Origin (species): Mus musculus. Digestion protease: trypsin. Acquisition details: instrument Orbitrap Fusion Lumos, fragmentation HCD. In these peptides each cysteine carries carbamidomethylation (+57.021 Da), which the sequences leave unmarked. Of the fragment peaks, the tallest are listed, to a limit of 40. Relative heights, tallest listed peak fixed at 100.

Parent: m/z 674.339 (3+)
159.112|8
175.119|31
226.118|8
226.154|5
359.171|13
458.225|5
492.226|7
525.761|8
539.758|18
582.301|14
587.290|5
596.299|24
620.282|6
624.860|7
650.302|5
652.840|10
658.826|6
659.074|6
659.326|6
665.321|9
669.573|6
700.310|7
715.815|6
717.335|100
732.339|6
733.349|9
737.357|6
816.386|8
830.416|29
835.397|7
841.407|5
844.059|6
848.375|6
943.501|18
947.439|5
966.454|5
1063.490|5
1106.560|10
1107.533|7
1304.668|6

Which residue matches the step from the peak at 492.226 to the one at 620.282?
Observed 128.056, residue mass 128.059, matched to glutamine (Q).

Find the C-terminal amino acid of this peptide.
R, that is, arginine.

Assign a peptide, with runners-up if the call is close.
KPDHKN[Deamidated]GHYIIPQMADR, probability 0.85

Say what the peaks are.
175.119 y1+, 226.118 int(PQ), 226.154 b2+, 359.171 y6++, 458.225 b8++, 492.226 y4+, 539.758 b9++, 587.290 b10-H2O++, 596.299 b10++, 620.282 y5+, 652.840 b11++, 700.310 y6-NH3+, 717.335 y6+, 830.416 y7+, 943.501 y8+, 1106.560 y9+, 1304.668 b11+